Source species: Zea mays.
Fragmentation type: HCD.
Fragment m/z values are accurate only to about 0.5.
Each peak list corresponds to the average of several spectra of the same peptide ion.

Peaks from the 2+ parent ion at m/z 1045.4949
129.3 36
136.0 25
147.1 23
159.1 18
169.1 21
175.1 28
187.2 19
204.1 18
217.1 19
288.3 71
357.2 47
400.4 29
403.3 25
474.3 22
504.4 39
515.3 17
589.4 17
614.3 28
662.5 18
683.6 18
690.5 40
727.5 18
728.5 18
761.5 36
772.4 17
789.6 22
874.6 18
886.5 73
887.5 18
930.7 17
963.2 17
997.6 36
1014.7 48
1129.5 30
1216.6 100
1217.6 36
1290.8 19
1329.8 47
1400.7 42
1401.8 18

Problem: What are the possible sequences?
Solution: FPSGDWAISDQPVTADDLR [99%]

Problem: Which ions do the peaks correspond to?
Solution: {"y11": 1216.6, "y8": 886.5, "y2": 288.3, "y9": 1014.7, "y12": 1329.8, "y13 or b13": 1400.7, "y6 or b6": 690.5, "b5": 504.4, "y11 isotope": 1217.6, "b7": 761.5, "y10": 1129.5, "y1": 175.1, "y3": 403.3, "y7": 789.6, "a2": 217.1, "y8 isotope": 887.5, "b8": 874.6, "a6": 662.5, "imm(W)": 159.1, "y5": 589.4, "y18-H2O++": 963.2, "y7-NH3": 772.4}